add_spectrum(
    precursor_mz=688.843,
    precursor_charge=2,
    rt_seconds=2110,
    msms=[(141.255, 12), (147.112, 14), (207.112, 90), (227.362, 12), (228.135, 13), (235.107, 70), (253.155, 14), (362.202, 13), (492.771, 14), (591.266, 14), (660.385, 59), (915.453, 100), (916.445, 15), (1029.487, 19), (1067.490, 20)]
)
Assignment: SFLNPNLNDSQK (0.99)
Mods: none
Formula: C59H93N17O21
Calculated monoisotopic mass: 1375.6732 Da
Share of listed intensity explained: 70%
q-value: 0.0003
Protein match: DNA polymerase alpha-associated DNA helicase A (HCS1, P34243)
Protein positions: 202-213
Order not fixed by the main ion series: S1-F2, P5-L7, N8-D9, S10-Q11
Identified fragments: 147.112 = y1, 362.202 = y3, 591.266 = y5, 915.453 = y8, 1029.487 = y9, 235.107 = b2, 207.112 = a2, 228.135 = int(LN)

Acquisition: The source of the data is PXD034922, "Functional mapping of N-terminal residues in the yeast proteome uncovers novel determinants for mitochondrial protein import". The sample was taken from Saccharomyces cerevisiae. Recorded for this sample: strain: BY4741; material: cells; genotype: ARD1-protein A tagged; treatment: bait Ard1p (NatA); extract: IgG affinity purification of translating ribosomes (sel-TRAP). The proteins were cleaved with trypsin. These are HCD spectra acquired on Q Exactive.